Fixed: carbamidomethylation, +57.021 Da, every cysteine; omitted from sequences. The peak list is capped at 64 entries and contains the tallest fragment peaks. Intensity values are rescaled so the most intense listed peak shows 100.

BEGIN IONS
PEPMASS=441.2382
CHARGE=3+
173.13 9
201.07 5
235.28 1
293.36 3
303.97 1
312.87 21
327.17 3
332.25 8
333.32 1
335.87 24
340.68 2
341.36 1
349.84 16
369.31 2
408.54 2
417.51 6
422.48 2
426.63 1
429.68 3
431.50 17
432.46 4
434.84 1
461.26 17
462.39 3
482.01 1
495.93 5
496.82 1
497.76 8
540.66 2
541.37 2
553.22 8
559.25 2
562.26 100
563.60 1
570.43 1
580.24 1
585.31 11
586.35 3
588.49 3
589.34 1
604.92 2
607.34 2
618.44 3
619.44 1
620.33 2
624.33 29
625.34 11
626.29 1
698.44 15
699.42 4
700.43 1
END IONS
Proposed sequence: LKLDDIYEGQK
Confidence: 0.99
Mods: none
Formula: C59H96N14O20
Precursor mass error: +0.2 ppm
Explained intensity: 45%
Cleavages seen: 5 of 10
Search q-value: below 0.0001
Residues the ladder does not order: L1-D5, G9-Q10
Annotated peaks: y3 +GQK 332.25, y4 +E 461.26, y5 +Y 624.33, y5++ 312.87, b5 585.31, b5++ 293.36, b6 +I 698.44, b6++ 349.84, b7++ +Y 431.50, b8++ +E 495.93, b10++ +GQ 588.49, y5-NH3 607.34, y4 13C 462.39, b5 13C 586.35, y5 13C 625.34, b6 13C 699.42

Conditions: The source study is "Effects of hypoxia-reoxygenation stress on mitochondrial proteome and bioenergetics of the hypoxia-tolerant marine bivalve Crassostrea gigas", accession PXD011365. The sample was taken from Magallana gigas. Conditions of this sample: material: gill mitochondria; extract: phosphoprotein-enriched mitochondrial proteins. Enzyme used for proteolysis: trypsin. Low-resolution MS/MS; allow 0.5 m/z on fragment masses.